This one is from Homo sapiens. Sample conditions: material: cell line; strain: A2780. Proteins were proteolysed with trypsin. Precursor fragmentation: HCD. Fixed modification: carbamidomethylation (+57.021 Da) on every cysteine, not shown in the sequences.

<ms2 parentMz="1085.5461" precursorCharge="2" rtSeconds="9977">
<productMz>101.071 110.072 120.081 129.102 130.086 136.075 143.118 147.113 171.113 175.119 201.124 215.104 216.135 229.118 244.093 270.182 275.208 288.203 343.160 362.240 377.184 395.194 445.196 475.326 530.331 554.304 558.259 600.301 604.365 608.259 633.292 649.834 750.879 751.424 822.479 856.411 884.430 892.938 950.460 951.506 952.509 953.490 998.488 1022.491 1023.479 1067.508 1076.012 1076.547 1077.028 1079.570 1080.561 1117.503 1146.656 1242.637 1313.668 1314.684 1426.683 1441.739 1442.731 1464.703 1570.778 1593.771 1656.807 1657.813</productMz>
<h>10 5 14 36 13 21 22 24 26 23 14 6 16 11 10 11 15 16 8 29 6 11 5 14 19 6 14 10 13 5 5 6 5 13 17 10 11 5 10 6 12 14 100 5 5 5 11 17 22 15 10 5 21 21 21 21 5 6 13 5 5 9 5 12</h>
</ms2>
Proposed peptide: GIVDQSQQAYQEAFEISKK isolated at M+1 [90%]
Modifications: none | Formula: C95H149N25O33 | Explained intensity: 57% | Bonds covered: 17 of 18 | Protein match: 14-3-3 protein zeta/delta (YWHAZ, P63104) | Position in protein: 140-158 | Organism: Homo sapiens
Ion assignments:
immonium Q: 101.071
immonium F: 120.081
y1-H2O: 129.102
y1-NH3: 130.086
immonium Y: 136.075
a2: 143.118
y1: 147.113
b2: 171.113
internal IS: 201.124
internal VD: 215.104
internal SK: 216.135
internal DQ: 244.093
b3: 270.182
y2: 275.208
internal VDQ: 343.160
y3: 362.240
y4: 475.326
b6: 600.301
y5: 604.365
y6: 751.424
y7: 822.479
b8: 856.411
y15-NH3²⁺: 884.430
y15²⁺: 892.938
y16²⁺: 950.460
y8: 951.506
y8 isotope: 952.509
p-NH3²⁺: 1076.547
y9: 1079.570
y10: 1242.637
y11: 1313.668
y12: 1441.739
y12 isotope: 1442.731
y14: 1656.807
y14 isotope: 1657.813